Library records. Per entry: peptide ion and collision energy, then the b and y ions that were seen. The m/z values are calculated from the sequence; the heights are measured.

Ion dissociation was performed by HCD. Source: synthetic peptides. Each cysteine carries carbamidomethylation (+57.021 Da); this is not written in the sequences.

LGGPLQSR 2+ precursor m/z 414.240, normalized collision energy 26
MZ=171.113 | abundance=17 | ann=b2
MZ=175.119 | abundance=2 | ann=y1
MZ=228.134 | abundance=8 | ann=b3
MZ=252.150 | abundance=1 | ann=y4²⁺
MZ=262.151 | abundance=12 | ann=y2
MZ=300.677 | abundance=42 | ann=y5²⁺
MZ=325.187 | abundance=2 | ann=b4
MZ=329.188 | abundance=49 | ann=y6²⁺
MZ=357.698 | abundance=6 | ann=y7²⁺
MZ=390.210 | abundance=19 | ann=y3
MZ=438.271 | abundance=1 | ann=b5
MZ=503.294 | abundance=14 | ann=y4
MZ=566.330 | abundance=1 | ann=b6
MZ=600.346 | abundance=19 | ann=y5
MZ=657.368 | abundance=37 | ann=y6
MZ=714.389 | abundance=100 | ann=y7

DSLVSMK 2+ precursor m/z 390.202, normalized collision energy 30
MZ=147.113 | abundance=51 | ann=y1
MZ=203.066 | abundance=29 | ann=b2
MZ=278.153 | abundance=32 | ann=y2
MZ=316.150 | abundance=5 | ann=b3
MZ=365.185 | abundance=95 | ann=y3
MZ=464.254 | abundance=100 | ann=y4
MZ=577.338 | abundance=58 | ann=y5
MZ=664.370 | abundance=10 | ann=y6

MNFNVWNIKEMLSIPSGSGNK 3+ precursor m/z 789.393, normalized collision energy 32
MZ=147.113 | abundance=5 | ann=y1
MZ=246.091 | abundance=24 | ann=b2
MZ=261.156 | abundance=2 | ann=y2
MZ=318.177 | abundance=3 | ann=y3
MZ=323.661 | abundance=15 | ann=y7²⁺
MZ=393.159 | abundance=7 | ann=b3
MZ=405.209 | abundance=4 | ann=y4
MZ=462.231 | abundance=6 | ann=y5
MZ=507.202 | abundance=5 | ann=b4
MZ=549.263 | abundance=9 | ann=y6
MZ=606.270 | abundance=8 | ann=b5
MZ=610.303 | abundance=3 | ann=y12²⁺
MZ=638.811 | abundance=4 | ann=b10²⁺
MZ=646.315 | abundance=100 | ann=y7
MZ=674.350 | abundance=4 | ann=y13²⁺
MZ=730.893 | abundance=2 | ann=y14²⁺
MZ=759.400 | abundance=9 | ann=y8
MZ=787.914 | abundance=5 | ann=y15²⁺
MZ=792.350 | abundance=2 | ann=b6
MZ=846.432 | abundance=19 | ann=y9
MZ=880.954 | abundance=11 | ann=y16²⁺
MZ=906.393 | abundance=1 | ann=b7
MZ=930.488 | abundance=4 | ann=y17²⁺
MZ=959.516 | abundance=10 | ann=y10
MZ=987.509 | abundance=7 | ann=y18²⁺
MZ=1019.477 | abundance=4 | ann=b8
MZ=1061.043 | abundance=9 | ann=y19²⁺
MZ=1090.556 | abundance=4 | ann=y11
MZ=1118.065 | abundance=3 | ann=y20²⁺
MZ=1219.599 | abundance=6 | ann=y12
MZ=1276.614 | abundance=3 | ann=b10
MZ=1347.694 | abundance=4 | ann=y13
MZ=1460.778 | abundance=1 | ann=y14

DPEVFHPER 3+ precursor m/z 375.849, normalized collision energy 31
MZ=175.119 | abundance=18 | ann=y1
MZ=201.111 | abundance=18 | ann=y3²⁺
MZ=213.087 | abundance=4 | ann=b2
MZ=269.640 | abundance=20 | ann=y4²⁺
MZ=304.162 | abundance=8 | ann=y2
MZ=342.130 | abundance=4 | ann=b3
MZ=343.174 | abundance=16 | ann=y5²⁺
MZ=392.709 | abundance=7 | ann=y6²⁺
MZ=401.214 | abundance=100 | ann=y3
MZ=441.198 | abundance=2 | ann=b4
MZ=457.230 | abundance=10 | ann=y7²⁺
MZ=476.214 | abundance=1 | ann=b8²⁺
MZ=505.756 | abundance=2 | ann=y8²⁺
MZ=538.273 | abundance=20 | ann=y4
MZ=588.266 | abundance=1 | ann=b5
MZ=685.342 | abundance=19 | ann=y5
MZ=784.410 | abundance=4 | ann=y6
MZ=913.453 | abundance=2 | ann=y7

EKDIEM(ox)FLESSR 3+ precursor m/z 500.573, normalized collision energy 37
MZ=175.119 | abundance=22 | ann=y1
MZ=258.145 | abundance=7 | ann=b2
MZ=262.151 | abundance=8 | ann=y2
MZ=308.153 | abundance=2 | ann=b5²⁺
MZ=349.183 | abundance=39 | ann=y3
MZ=373.172 | abundance=5 | ann=b3
MZ=478.226 | abundance=100 | ann=y4
MZ=486.256 | abundance=3 | ann=b4
MZ=591.310 | abundance=45 | ann=y5
MZ=615.298 | abundance=6 | ann=b5
MZ=738.378 | abundance=24 | ann=y6
MZ=762.334 | abundance=6 | ann=b6
MZ=909.402 | abundance=2 | ann=b7

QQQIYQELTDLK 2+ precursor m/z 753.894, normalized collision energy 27
MZ=147.113 | abundance=30 | ann=y1
MZ=257.124 | abundance=24 | ann=b2
MZ=260.197 | abundance=24 | ann=y2
MZ=375.224 | abundance=20 | ann=y3
MZ=385.183 | abundance=10 | ann=b3
MZ=476.271 | abundance=21 | ann=y4
MZ=498.267 | abundance=8 | ann=b4
MZ=589.356 | abundance=13 | ann=y5
MZ=718.398 | abundance=32 | ann=y6
MZ=846.457 | abundance=24 | ann=y7
MZ=1009.520 | abundance=100 | ann=y8
MZ=1122.604 | abundance=26 | ann=y9
MZ=1250.663 | abundance=32 | ann=y10
MZ=1360.674 | abundance=9 | ann=b11

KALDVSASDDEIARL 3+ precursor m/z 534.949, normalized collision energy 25
MZ=132.102 | abundance=9 | ann=y1
MZ=200.139 | abundance=2 | ann=b2
MZ=236.666 | abundance=8 | ann=y4²⁺
MZ=288.203 | abundance=18 | ann=y2
MZ=301.187 | abundance=2 | ann=y5²⁺
MZ=307.679 | abundance=3 | ann=b6²⁺
MZ=313.223 | abundance=6 | ann=b3
MZ=343.198 | abundance=4 | ann=b7²⁺
MZ=358.701 | abundance=7 | ann=y6²⁺
MZ=359.240 | abundance=100 | ann=y3
MZ=386.714 | abundance=9 | ann=b8²⁺
MZ=416.214 | abundance=4 | ann=y7²⁺
MZ=428.250 | abundance=9 | ann=b4
MZ=444.227 | abundance=4 | ann=b9²⁺
MZ=459.730 | abundance=8 | ann=y8²⁺
MZ=472.324 | abundance=87 | ann=y4
MZ=495.249 | abundance=3 | ann=y9²⁺
MZ=501.741 | abundance=10 | ann=b10²⁺
MZ=527.319 | abundance=35 | ann=b5
MZ=538.765 | abundance=2 | ann=y10²⁺
MZ=566.262 | abundance=12 | ann=b11²⁺
MZ=601.367 | abundance=36 | ann=y5
MZ=614.351 | abundance=24 | ann=b6
MZ=622.804 | abundance=2 | ann=b12²⁺
MZ=685.388 | abundance=42 | ann=b7
MZ=716.394 | abundance=37 | ann=y6
MZ=736.373 | abundance=17 | ann=b14²⁺
MZ=772.420 | abundance=13 | ann=b8
MZ=831.421 | abundance=22 | ann=y7
MZ=887.447 | abundance=14 | ann=b9
MZ=918.453 | abundance=19 | ann=y8
MZ=989.490 | abundance=2 | ann=y9
MZ=1002.474 | abundance=15 | ann=b10
MZ=1076.522 | abundance=1 | ann=y10
MZ=1131.516 | abundance=18 | ann=b11

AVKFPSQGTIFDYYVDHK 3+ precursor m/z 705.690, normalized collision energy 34
MZ=147.113 | abundance=86 | ann=y1
MZ=171.113 | abundance=36 | ann=b2
MZ=284.172 | abundance=58 | ann=y2
MZ=299.208 | abundance=17 | ann=b3
MZ=399.199 | abundance=34 | ann=y3
MZ=446.276 | abundance=42 | ann=b4
MZ=498.267 | abundance=24 | ann=y4
MZ=646.338 | abundance=100 | ann=b12²⁺
MZ=661.330 | abundance=28 | ann=y5
MZ=824.394 | abundance=53 | ann=y6
MZ=835.396 | abundance=31 | ann=y14²⁺
MZ=939.421 | abundance=30 | ann=y7
MZ=1086.489 | abundance=58 | ann=y8
MZ=1199.573 | abundance=16 | ann=y9

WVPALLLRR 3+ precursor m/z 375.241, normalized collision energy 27
MZ=175.119 | abundance=5 | ann=y1
MZ=279.198 | abundance=1 | ann=y4²⁺
MZ=286.155 | abundance=3 | ann=b2
MZ=331.220 | abundance=1 | ann=y2
MZ=335.740 | abundance=2 | ann=y5²⁺
MZ=371.258 | abundance=6 | ann=y6²⁺
MZ=419.785 | abundance=100 | ann=y7²⁺
MZ=444.304 | abundance=1 | ann=y3
MZ=469.319 | abundance=12 | ann=y8²⁺
MZ=557.388 | abundance=1 | ann=y4
MZ=670.472 | abundance=1 | ann=y5
MZ=741.509 | abundance=1 | ann=y6

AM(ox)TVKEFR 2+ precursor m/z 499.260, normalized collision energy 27
MZ=175.119 | abundance=13 | ann=y1
MZ=219.080 | abundance=33 | ann=b2
MZ=290.166 | abundance=5 | ann=y4²⁺
MZ=320.127 | abundance=19 | ann=b3
MZ=322.187 | abundance=27 | ann=y2
MZ=339.700 | abundance=2 | ann=y5²⁺
MZ=390.224 | abundance=40 | ann=y6²⁺
MZ=419.196 | abundance=5 | ann=b4
MZ=451.230 | abundance=23 | ann=y3
MZ=463.742 | abundance=31 | ann=y7²⁺
MZ=579.325 | abundance=65 | ann=y4
MZ=676.333 | abundance=9 | ann=b6
MZ=678.393 | abundance=37 | ann=y5
MZ=779.441 | abundance=100 | ann=y6

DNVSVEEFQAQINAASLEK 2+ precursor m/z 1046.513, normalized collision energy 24
MZ=147.113 | abundance=17 | ann=y1
MZ=230.077 | abundance=59 | ann=b2
MZ=276.155 | abundance=19 | ann=y2
MZ=329.146 | abundance=56 | ann=b3
MZ=389.239 | abundance=12 | ann=y3
MZ=416.178 | abundance=29 | ann=b4
MZ=476.271 | abundance=54 | ann=y4
MZ=515.246 | abundance=17 | ann=b5
MZ=547.309 | abundance=29 | ann=y5
MZ=618.346 | abundance=19 | ann=y6
MZ=644.289 | abundance=19 | ann=b6
MZ=660.351 | abundance=7 | ann=y12²⁺
MZ=732.389 | abundance=84 | ann=y7
MZ=773.331 | abundance=26 | ann=b7
MZ=838.928 | abundance=7 | ann=y15²⁺
MZ=845.473 | abundance=48 | ann=y8
MZ=920.400 | abundance=20 | ann=b8
MZ=931.978 | abundance=7 | ann=y17²⁺
MZ=973.531 | abundance=58 | ann=y9
MZ=1044.568 | abundance=100 | ann=y10
MZ=1048.458 | abundance=18 | ann=b9
MZ=1119.495 | abundance=24 | ann=b10
MZ=1172.627 | abundance=85 | ann=y11
MZ=1247.554 | abundance=13 | ann=b11
MZ=1319.695 | abundance=81 | ann=y12
MZ=1360.638 | abundance=17 | ann=b12
MZ=1448.738 | abundance=53 | ann=y13
MZ=1577.781 | abundance=92 | ann=y14
MZ=1676.849 | abundance=19 | ann=y15
MZ=1763.881 | abundance=27 | ann=y16

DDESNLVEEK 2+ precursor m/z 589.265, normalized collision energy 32
MZ=147.113 | abundance=30 | ann=y1
MZ=231.061 | abundance=89 | ann=b2
MZ=276.155 | abundance=43 | ann=y2
MZ=360.104 | abundance=23 | ann=b3
MZ=405.198 | abundance=54 | ann=y3
MZ=447.136 | abundance=5 | ann=b4
MZ=504.266 | abundance=62 | ann=y4
MZ=561.179 | abundance=3 | ann=b5
MZ=617.350 | abundance=33 | ann=y5
MZ=674.263 | abundance=11 | ann=b6
MZ=731.393 | abundance=38 | ann=y6
MZ=773.331 | abundance=3 | ann=b7
MZ=818.425 | abundance=100 | ann=y7
MZ=947.468 | abundance=44 | ann=y8
MZ=1062.495 | abundance=2 | ann=y9